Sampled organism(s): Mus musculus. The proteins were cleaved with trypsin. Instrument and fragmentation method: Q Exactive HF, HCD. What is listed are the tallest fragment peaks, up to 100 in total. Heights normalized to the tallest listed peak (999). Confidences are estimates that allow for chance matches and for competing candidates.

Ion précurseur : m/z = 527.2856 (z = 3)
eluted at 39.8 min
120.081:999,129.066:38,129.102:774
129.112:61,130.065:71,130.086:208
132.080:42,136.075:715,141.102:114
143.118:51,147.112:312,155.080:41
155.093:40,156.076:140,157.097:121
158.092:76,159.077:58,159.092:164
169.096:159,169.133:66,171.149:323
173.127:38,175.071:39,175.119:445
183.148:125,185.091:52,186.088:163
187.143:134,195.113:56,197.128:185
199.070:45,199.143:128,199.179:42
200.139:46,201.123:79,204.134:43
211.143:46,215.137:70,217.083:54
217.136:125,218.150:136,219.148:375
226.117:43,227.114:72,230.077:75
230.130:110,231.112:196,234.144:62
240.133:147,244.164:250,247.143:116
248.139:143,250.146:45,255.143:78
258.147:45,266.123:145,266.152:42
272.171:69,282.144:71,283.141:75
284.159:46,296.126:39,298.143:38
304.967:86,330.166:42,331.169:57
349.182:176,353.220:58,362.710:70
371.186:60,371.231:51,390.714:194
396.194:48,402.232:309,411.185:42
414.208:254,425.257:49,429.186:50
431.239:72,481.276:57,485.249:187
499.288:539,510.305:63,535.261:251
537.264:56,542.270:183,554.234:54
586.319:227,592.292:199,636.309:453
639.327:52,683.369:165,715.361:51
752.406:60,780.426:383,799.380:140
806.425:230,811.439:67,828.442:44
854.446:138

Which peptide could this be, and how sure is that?
LYHQPLLESPPASK (near certain, 99%)

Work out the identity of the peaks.
- 147.112: y1
- 234.144: y2
- 402.232: y4
- 499.288: y5
- 250.146: y5^2
- 586.319: y6
- 715.361: y7
- 828.442: y8
- 414.208: b3
- 542.270: b4
- 639.327: b5
- 752.406: b6
- 129.102: y1-H2O
- 130.086: y1-NH3
- 481.276: y5-H2O
- 349.182: y7-H2O^2
- 282.144: SPP internal
- 330.166: LES internal
- 411.185: ESPP internal
- 429.186: YHQ internal
- 136.075: imm Y

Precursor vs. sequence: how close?
The theoretical value, m/z 527.2875, yields a relative error of -3.6 ppm.

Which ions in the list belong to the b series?
b3, b4, b5 and b6.

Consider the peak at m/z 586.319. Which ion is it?
m/z: 586.319 | Ion: y6 | Description: the last 6 residues (SPPASK), charge 1+

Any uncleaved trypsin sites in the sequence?
Missed sites: 0.